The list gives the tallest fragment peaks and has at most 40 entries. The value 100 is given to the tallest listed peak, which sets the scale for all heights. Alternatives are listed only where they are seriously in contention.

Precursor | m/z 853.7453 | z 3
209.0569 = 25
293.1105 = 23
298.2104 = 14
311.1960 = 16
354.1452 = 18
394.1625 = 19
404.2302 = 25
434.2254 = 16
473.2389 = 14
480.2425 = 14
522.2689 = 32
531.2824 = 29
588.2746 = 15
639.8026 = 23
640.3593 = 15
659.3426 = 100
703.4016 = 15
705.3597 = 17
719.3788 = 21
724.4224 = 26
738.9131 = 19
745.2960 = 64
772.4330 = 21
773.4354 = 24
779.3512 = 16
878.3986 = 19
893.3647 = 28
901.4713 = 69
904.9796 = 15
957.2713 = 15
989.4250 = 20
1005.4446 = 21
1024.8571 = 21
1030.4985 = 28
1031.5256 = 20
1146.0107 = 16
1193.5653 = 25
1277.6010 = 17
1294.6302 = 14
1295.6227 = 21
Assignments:
531.2824	y4
659.3426	y5 +Q
772.4330	y6 +L
901.4713	y7 +E
1030.4985	y8 +E
1193.5653	y9 +Y
1294.6302	y10 +T
745.2960	b6
1005.4446	b8 +FL
1277.6010	y10-17
394.1625	int(TYE)
522.2689	int(NFLF)
1295.6227	y10 isotope
Likeliest peptide: MQNQENFLFITYEELQQDLR - probable, 90%
Mods: none | Chemical formula: C113H171N29O37S | Calculated mass: 2558.2111 Da | Mass error: +1.1 ppm | Explained intensity: 47% | Backbone bonds with an ion: 9 of 19 | From protein: Sulfotransferase 2B1 (Sult2b1, O35400) | Location: 196-215 | Stretches of unproven order: M1-N6, F7-L8, F9-I10, Q17-R20

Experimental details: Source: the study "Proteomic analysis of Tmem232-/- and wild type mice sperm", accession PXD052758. The sample is from Mus musculus. The digestion used trypsin. Spectra were acquired on timsTOF Pro. Where isotope peaks gave a fragment's charge, it was converted to its singly charged m/z.